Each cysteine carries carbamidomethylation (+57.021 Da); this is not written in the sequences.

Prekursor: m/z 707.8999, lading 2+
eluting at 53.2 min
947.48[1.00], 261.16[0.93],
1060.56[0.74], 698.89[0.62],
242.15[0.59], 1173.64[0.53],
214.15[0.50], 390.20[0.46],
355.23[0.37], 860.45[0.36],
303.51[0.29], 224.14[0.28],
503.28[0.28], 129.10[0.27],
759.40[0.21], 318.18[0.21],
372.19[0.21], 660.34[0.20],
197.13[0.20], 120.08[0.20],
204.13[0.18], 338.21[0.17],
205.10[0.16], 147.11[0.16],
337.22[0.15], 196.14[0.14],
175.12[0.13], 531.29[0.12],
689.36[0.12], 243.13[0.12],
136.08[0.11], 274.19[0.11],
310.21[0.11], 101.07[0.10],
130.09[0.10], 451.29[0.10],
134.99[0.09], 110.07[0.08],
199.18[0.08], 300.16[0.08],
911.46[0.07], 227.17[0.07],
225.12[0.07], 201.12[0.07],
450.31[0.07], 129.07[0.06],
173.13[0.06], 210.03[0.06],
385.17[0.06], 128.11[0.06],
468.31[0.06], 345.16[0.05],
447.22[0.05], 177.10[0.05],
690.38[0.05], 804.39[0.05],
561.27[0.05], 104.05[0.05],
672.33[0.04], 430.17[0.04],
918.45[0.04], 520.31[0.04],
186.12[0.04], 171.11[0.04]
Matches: {"QLILSTVEQEVR": "very strong, 99%"}
Chemical formula: C61H107N17O21; Precursor error: +1.8 ppm; Cleavages seen: 9 of 11; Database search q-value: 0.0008; From protein: Ribonuclease Y (rny, A0ABT6TII5); Location: 150-161
Fragment assignments:
y8	947.48
y9	1060.56
p-18(2+)	698.89
b2	242.15
y10	1173.64
a2	214.15
b3	355.23
y7	860.45
b2-18	224.14
y6	759.40
y5	660.34
b3-17	338.21
b3-18	337.22
y1	175.12
y4	531.29
y2	274.19
a1	101.07
b4-17	451.29
int. LI-28	199.18
int. LI	227.17
b2-17	225.12
int. LS	201.12
b4-18	450.31
int. LS-28	173.13
b4	468.31

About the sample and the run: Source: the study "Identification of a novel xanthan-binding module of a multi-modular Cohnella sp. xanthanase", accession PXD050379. Sample origin: Cohnella sp. Recorded for this sample: strain: 56 VKM B-36720; genome: JAZDQE000000000; material: culture supernatant (secretome); extract: in-gel tryptic digest. The proteins had been digested by trypsin. For these measurements the instrument was Q Exactive HF and fragmentation was done by HCD.